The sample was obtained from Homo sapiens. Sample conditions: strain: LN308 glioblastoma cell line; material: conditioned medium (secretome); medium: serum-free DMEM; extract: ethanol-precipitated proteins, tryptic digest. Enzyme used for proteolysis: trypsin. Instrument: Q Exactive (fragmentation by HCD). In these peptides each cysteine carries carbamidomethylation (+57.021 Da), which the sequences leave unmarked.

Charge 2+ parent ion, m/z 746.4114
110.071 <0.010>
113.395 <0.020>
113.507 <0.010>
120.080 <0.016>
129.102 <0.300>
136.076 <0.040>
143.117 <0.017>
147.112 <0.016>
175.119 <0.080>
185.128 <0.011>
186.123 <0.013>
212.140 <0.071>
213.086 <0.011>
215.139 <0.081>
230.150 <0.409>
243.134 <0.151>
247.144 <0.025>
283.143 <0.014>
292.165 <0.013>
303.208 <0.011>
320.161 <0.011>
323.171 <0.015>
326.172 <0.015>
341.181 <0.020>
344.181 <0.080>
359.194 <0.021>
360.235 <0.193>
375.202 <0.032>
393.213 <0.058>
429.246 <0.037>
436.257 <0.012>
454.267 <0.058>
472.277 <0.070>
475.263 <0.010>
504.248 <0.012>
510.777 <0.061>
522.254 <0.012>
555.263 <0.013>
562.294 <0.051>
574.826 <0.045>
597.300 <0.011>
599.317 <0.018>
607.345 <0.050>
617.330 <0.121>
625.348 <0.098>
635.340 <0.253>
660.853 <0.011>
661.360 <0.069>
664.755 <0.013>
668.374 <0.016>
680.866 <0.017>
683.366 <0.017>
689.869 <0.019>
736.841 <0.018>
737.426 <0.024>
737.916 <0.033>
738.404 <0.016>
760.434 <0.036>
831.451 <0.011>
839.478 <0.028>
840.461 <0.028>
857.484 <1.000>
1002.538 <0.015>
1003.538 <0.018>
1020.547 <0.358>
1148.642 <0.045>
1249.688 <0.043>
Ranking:
1) LETKYPVVSDGKR (99%)
Modified residues: none
Chemical formula: C66H110N18O21
Theoretical neutral mass: 1490.8093 Da
Mass error: -0.7 ppm
Cleavages seen: 11 of 12
Protein match: Procollagen-lysine,2-oxoglutarate 5-dioxygenase 1 (PLOD1, Q02809)
Position in protein: 138-150
Precursor neutral mass: 1490.808 Da
Identified fragments: 175.119 [y1 +R] | 360.235 [y3 +GK] | 475.263 [y4 +D] | 562.294 [y5 +S] | 661.360 [y6 +V] | 760.434 [y7 +V] | 857.484 [y8 +P] | 429.246 [y8^2] | 1020.547 [y9 +Y] | 510.777 [y9^2] | 1148.642 [y10 +K] | 574.826 [y10^2] | 1249.688 [y11 +T] | 625.348 [y11^2] | 689.869 [y12^2 +E] | 243.134 [b2 +LE] | 344.181 [b3 +T] | 472.277 [b4 +K] | 635.340 [b5 +Y] | 839.478 [y8-H2O] | 840.461 [y8-NH3] | 1002.538 [y9-H2O] | 680.866 [y12-H2O^2] | 326.172 [b3-H2O] | 454.267 [b4-H2O] | 617.330 [b5-H2O] | 215.139 [a2] | 607.345 [a5] | 186.123 [int GK] | 212.140 [int TK-H2O] | 230.150 [int TK] | 292.165 [int KY] | 341.181 [int ETK-H2O] | 359.194 [int ETK] | 375.202 [int TKY-H2O] | 393.213 [int TKY] | 522.254 [int ETKY] | 136.076 [imm. Y] | 1003.538 [y9-H2O iso1]